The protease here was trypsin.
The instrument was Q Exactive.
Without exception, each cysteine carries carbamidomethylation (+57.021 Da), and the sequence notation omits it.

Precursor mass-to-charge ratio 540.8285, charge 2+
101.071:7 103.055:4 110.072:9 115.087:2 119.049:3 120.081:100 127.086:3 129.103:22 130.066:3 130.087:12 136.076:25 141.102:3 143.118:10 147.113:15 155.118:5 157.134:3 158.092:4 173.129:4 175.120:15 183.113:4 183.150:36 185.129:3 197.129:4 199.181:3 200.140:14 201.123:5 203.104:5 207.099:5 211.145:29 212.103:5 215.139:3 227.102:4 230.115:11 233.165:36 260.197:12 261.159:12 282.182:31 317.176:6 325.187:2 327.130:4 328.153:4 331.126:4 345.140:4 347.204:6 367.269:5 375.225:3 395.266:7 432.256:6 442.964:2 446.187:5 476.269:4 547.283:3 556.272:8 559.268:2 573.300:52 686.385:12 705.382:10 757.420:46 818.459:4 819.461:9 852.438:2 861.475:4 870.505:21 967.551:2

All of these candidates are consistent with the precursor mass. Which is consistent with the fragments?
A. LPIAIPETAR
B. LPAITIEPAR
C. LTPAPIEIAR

Candidate A.

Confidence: 99%
Matched peaks: y1-17 = 158.092; y1 = 175.120; a2 = 183.150; b2 = 211.145; internal PIA = 282.182; internal PET = 328.153; y3 = 347.204; a4 = 367.269; b4 = 395.266; y5-17 = 556.272; y5 = 573.300; y6 = 686.385; y7 = 757.420; y8 = 870.505; y9 = 967.551
Looks chimeric with: FLLTQTDIK, charge 2, m/z 539.81; its peaks: y1 = 147.113; y2 = 260.197; b2 = 261.159; y3 = 375.225; y4 = 476.269; y6 = 705.382; y7 = 818.459